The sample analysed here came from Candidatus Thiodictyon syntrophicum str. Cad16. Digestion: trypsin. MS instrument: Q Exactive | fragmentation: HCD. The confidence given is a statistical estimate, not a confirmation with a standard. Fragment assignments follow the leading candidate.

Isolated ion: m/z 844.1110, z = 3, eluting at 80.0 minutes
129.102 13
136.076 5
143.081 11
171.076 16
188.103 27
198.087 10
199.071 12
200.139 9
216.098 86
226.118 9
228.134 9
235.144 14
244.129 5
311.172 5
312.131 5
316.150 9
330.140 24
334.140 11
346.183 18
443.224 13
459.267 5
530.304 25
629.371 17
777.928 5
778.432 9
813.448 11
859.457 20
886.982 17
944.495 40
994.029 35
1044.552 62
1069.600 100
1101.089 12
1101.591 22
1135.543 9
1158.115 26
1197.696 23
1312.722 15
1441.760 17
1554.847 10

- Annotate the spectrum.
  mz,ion
346.183,y3
459.267,y4
530.304,y5
629.371,y6
859.457,y8
1069.600,y10
1197.696,y11
1312.722,y12
1441.760,y13
1554.847,y14
777.928,y14++
813.448,y15++
886.982,y16++
944.495,y17++
994.029,y18++
1044.552,y19++
1101.089,y20++
1158.115,y21++
216.098,b2
330.140,b3
443.224,b4
198.087,b2-H2O
199.071,b2-NH3
312.131,b3-H2O
188.103,a2
200.139,int NL-CO
228.134,int NL
244.129,int DK
316.150,int TVD
334.140,int DFA
778.432,y14++ M+1
1101.591,y20++ M+1

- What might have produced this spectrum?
  NTNLTVDFALEDKPITEVAIGNR
Probability: 0.99

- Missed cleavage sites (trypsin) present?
  Zero.

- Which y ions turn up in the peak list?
  y3, y4, y5, y6, y8, y10, y11, y12, y13, y14, y15, y16, y17, y18, y19, y20 and y21.